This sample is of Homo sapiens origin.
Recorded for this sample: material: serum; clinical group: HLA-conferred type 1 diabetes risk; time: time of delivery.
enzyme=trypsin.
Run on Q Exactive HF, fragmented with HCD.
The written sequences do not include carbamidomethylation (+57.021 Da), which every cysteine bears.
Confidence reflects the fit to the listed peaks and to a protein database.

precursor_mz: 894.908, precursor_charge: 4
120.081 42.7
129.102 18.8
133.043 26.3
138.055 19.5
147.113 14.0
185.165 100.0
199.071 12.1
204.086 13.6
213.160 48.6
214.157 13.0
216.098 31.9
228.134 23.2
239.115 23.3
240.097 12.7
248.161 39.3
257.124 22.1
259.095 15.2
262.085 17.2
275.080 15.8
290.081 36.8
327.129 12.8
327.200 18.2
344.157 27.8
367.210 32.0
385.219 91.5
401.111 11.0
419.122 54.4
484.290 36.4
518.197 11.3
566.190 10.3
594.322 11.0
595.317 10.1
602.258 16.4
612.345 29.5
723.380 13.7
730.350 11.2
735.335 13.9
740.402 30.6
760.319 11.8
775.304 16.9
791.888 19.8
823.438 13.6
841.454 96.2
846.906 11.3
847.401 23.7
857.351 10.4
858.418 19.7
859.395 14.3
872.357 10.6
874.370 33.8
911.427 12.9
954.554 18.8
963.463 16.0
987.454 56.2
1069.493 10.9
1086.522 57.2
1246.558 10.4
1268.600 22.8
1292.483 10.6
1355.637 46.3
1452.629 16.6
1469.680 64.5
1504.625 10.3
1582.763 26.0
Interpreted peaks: y1 147.11 | y2 248.16 | y3 385.22 | y4 484.29 | y5 612.35 | y6 740.40 | y7 841.45 | y11 1268.60 | y12 1355.64 | y13 1469.68 | y13²⁺ 735.34 | y14 1582.76 | y14²⁺ 791.89 | y17²⁺ 963.46 | b2 213.16 | b3 327.20 | b5 602.26 | b6 730.35 | b7 858.42 | b8 987.45 | b9 1086.52 | b10 1246.56 | b12 1504.63 | y1-H2O 129.10 | y3-H2O 367.21 | y5-NH3 595.32 | y6-NH3 723.38 | y7-H2O 823.44 | y13-NH3 1452.63 | y15-H2O²⁺ 846.91 | y15-NH3²⁺ 847.40 | y16-NH3²⁺ 911.43 | b9-NH3 1069.49 | a2 185.17 | internal SQ 216.10 | internal LN 228.13 | internal HT 239.12 | internal QQ 257.12 | internal CE-CO 262.09 | internal NC 275.08 | internal CE 290.08 | internal SQQ 344.16 | internal CEE-H2O 401.11 | internal CEE 419.12 | internal CEEF 566.19 | imm(F) 120.08 | imm(C(cam)) 133.04
Best match: VLNCDKQEVCEEFSQQLNSN[Ammonia-loss]GCITQQVHTK, likely